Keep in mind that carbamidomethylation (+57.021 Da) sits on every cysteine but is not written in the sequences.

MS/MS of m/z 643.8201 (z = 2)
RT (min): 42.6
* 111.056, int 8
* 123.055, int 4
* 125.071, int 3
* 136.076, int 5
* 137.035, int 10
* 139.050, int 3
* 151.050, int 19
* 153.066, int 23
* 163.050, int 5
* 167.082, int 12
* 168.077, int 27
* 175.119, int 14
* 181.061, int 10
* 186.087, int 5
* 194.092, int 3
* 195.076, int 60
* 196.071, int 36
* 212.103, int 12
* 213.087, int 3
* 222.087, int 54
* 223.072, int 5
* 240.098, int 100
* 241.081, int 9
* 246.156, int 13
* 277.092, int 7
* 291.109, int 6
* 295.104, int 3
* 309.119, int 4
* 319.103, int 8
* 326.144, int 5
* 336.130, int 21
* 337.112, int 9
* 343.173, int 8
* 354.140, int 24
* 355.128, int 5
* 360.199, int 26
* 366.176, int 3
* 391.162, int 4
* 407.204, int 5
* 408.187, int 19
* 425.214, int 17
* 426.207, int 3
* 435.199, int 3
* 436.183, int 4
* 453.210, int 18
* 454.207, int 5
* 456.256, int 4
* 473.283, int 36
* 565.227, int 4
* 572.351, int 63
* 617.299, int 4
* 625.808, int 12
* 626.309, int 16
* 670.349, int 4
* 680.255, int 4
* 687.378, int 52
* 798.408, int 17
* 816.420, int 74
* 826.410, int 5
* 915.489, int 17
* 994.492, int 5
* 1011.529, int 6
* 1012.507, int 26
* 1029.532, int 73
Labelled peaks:
* 175.12 = y1
* 186.09 = internal NA
* 240.10 = b2-18
* 241.08 = b2-17
* 246.16 = y2
* 343.17 = y3-17
* 354.14 = b3-18
* 355.13 = b3-17
* 360.20 = y3
* 453.21 = b4-18
* 456.26 = y4-17
* 473.28 = y4
* 572.35 = y5
* 670.35 = y6-17
* 687.38 = y6
* 798.41 = y7-18
* 816.42 = y7
* 915.49 = y8
* 1011.53 = y9-18
* 1012.51 = y9-17
* 1029.53 = y9
Top candidate: [+42.0106]-NTNVEDVLNAR
Certainty: 99%
Calculated mass: 1285.6262 Da
Error: -0.5 ppm
Intensity explained: 56%
Protein's organism: Homo sapiens
Order taken from the database: N1-T2

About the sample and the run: The sample originates from Homo sapiens. Proteins were digested with trypsin. Fragmentation mode: HCD.